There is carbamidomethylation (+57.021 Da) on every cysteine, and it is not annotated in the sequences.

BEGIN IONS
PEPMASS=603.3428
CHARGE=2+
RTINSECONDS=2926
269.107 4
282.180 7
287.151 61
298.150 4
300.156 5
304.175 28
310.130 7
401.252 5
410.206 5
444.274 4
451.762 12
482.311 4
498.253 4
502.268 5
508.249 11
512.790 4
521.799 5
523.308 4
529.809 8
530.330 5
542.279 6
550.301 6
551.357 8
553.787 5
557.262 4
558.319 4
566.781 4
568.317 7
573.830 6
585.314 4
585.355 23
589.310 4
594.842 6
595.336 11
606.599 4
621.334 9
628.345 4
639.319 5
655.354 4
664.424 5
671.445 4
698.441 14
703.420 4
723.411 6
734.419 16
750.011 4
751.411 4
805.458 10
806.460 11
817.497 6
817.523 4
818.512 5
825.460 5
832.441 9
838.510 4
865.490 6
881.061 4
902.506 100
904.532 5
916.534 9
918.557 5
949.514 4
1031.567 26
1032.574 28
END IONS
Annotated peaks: PAL internal (282.180), b2-NH3 (287.151), b2 (304.175), y8 2+ (451.762), y4 (508.249), y9 2+ (529.809), b5-NH3 (568.317), b5 (585.355), y5 (621.334), b6 (698.441), y6 (734.419), y7 (805.458), y8 (902.506), b8 (916.534), b9 (1031.567), b9 isotope (1032.574)
Best match: FRPALIFADR, probability 99%
Precursor mass error: -0.5 ppm; Cleavages seen: 8 of 9

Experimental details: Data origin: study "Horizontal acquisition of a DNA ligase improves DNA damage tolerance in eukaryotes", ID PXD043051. The sample derives from Adineta vaga. Sample conditions: material: whole animal soluble protein extract. The proteins underwent trypsin digestion. What were the spectra measured on? timsTOF Pro.